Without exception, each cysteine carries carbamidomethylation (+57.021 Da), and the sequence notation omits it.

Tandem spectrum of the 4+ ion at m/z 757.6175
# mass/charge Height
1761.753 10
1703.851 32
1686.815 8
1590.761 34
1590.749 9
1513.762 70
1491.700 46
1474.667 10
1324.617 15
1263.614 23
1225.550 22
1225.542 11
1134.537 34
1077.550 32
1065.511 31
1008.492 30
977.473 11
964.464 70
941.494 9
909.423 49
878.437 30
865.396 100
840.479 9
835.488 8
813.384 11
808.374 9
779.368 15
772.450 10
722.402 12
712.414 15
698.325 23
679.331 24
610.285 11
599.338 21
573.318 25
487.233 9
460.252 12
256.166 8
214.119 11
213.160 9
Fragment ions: 679.331: y5+, 808.374: y6+ +E, 865.396: y7+ +G, 964.464: y8+ +V, 1077.550: y9+ +I, 1263.614: y11+ +GE, 1491.700: y13+ +NN, 1590.761: y14+ +V, 1703.851: y15+ +I, 487.233: b4+, 698.325: b6+ +PN, 909.423: b8+ +PN, 1008.492: b9+ +V, 1065.511: b10+ +G, 1225.542: b11+ +C, 1324.617: b12+ +V, 1474.667: y13-NH3+, 1686.815: y15-NH3+, 213.160: internal VI, 214.119: internal NV
Sequence: FTTHPNPNVGCVIVNNGEIVGEGFHYR
Assignment confidence: 99%
Mods: only the fixed ones; Monoisotopic mass: 3026.4457 Da; Mass error: -1.6 ppm; Bond coverage: 15 of 26; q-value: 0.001; Protein: Riboflavin biosynthesis protein RibD (ribD, A0A7H8UNG4); Organism: Enterobacter cloacae; Observed mass: 3026.441 Da; Order not shown by the fragments: F1-H4, P5-N6, P7-N8, G17-E18, G23-R27

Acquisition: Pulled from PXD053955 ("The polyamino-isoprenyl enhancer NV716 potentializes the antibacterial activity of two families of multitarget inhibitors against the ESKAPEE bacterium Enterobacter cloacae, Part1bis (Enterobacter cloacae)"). Species of origin: Enterobacter cloacae. Experimental condition: strain: ATCC 23355; material: cell lysate; extract: streptavidin enrichment of click-labelled proteins. Protease: trypsin. Measurements were performed with Q Exactive Plus as the instrument. Fragment m/z values are singly charged equivalents where a charge could be assigned, and as recorded otherwise.